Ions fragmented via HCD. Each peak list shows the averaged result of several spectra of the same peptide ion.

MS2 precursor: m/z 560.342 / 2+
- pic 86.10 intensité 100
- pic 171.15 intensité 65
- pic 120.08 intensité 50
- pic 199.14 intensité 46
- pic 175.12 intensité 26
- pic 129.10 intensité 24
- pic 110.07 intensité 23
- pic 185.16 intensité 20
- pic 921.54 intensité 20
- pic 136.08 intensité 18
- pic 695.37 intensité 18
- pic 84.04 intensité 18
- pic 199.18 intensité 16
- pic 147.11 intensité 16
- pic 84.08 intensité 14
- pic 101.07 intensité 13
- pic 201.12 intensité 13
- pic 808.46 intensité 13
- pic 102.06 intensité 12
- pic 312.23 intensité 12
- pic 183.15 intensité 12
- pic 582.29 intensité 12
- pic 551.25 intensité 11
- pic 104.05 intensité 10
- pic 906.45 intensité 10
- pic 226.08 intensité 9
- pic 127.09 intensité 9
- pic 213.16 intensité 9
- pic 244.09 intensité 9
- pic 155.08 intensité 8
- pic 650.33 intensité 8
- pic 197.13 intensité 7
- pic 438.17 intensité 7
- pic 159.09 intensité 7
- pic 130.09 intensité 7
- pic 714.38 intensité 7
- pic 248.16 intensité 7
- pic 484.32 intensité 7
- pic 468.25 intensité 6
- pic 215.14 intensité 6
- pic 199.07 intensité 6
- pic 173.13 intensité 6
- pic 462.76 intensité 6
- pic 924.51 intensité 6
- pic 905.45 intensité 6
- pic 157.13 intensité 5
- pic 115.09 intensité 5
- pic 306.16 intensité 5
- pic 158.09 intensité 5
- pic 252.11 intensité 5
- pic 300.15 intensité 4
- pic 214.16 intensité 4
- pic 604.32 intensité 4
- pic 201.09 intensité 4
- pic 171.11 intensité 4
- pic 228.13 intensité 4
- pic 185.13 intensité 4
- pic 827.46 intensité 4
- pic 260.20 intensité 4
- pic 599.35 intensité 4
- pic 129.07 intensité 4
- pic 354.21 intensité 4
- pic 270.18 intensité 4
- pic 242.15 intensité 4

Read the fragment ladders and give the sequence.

The neutral mass is 1118.669 Da for the 2+ precursor at m/z 560.342.

y-ion series, C-terminus onward, starting at 19.018 (water plus a proton):
y1 147.11: +128.09 = K
y2 248.16: +101.05 = T
y4 468.25: +220.09 = a gap that may be G + Y (this step gives no order)
y5 582.29: +114.04 = N
y6 695.37: +113.08 = L/I
y7 808.46: +113.09 = L/I
y8 921.54: +113.08 = L/I
Delta mass, final y ion to intact peptide (MH+): 198.14 = maybe V + V

b ions, from the N-terminus, starting at a proton (1.007):
b2 199.14: +198.13 = maybe V + V
b3 312.23: +113.09 = L/I

From these steps alone: [198.13 Da]LLLN[220.09 Da]TK. L is written for L/I.

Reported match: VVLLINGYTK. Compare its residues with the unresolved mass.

Gap 198.13 -> VV (198.137)
Gap 220.09 -> GY (220.085)
The whole peptide comes to 1118.670 Da, against 1118.669 measured.

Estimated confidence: very strong
Ion assignments: 147.11: y1, 248.16: y2, 468.25: y4, 582.29: y5, 695.37: y6, 808.46: y7, 921.54: y8, 199.14: b2, 312.23: b3, 129.10: y1-H2O, 130.09: y1-NH3, 171.15: a2, 185.16: int. VL-CO, 213.16: int. VL, 228.13: int. IN, 84.08: K-NH3 immonium, 86.10: L/I immonium, 136.08: Y immonium